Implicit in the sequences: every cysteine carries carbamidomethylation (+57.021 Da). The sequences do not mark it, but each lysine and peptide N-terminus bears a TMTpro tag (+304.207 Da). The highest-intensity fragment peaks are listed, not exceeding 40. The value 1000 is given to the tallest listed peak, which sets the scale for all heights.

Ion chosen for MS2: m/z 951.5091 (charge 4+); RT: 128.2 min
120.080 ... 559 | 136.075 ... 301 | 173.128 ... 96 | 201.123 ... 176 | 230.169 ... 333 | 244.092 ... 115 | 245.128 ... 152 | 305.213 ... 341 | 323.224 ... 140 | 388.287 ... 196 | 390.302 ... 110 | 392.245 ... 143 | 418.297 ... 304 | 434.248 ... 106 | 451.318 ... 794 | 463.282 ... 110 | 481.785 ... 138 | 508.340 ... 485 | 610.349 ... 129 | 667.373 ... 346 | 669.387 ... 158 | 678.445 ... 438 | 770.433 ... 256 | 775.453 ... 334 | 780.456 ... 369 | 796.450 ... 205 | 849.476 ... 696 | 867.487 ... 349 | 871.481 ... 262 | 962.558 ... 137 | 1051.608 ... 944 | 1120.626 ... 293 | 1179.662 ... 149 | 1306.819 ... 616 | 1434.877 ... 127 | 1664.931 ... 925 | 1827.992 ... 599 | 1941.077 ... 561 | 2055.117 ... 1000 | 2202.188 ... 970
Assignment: SAFGISIASIGDINQDGFQDIAVGAPFEGLGK (confidence 90%)
PTMs: only the fixed ones | Theoretical neutral mass: 3802.0075 Da | Error: -0.0 ppm | Intensity explained: 47% | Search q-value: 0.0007 | Source protein: Integrin alpha-3 (Itga3, Q62470) | Species: Mus musculus
Explained peaks:
- immonium F, 120.080
- int. IS-CO, 173.128
- int. IS, 201.123
- int. QD, 244.092
- int. PF, 245.128
- whole tag, 305.213
- b1, 392.245
- y1, 451.318
- b2, 463.282
- y2, 508.340
- b3, 610.349
- b4, 667.373
- y4, 678.445
- b5, 780.456
- b6-H2O, 849.476
- b6, 867.487
- b7-H2O, 962.558
- b8, 1051.608
- b9-H2O, 1120.626
- y9, 1179.662

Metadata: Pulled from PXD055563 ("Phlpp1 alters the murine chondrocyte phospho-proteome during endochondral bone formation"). Material from Mus musculus was analysed. Recorded for this sample: material: chondrocytes; extract: total protein (unenriched); fraction: 11. Enzymatic digestion was performed using trypsin. These spectra were measured on Orbitrap Fusion Lumos.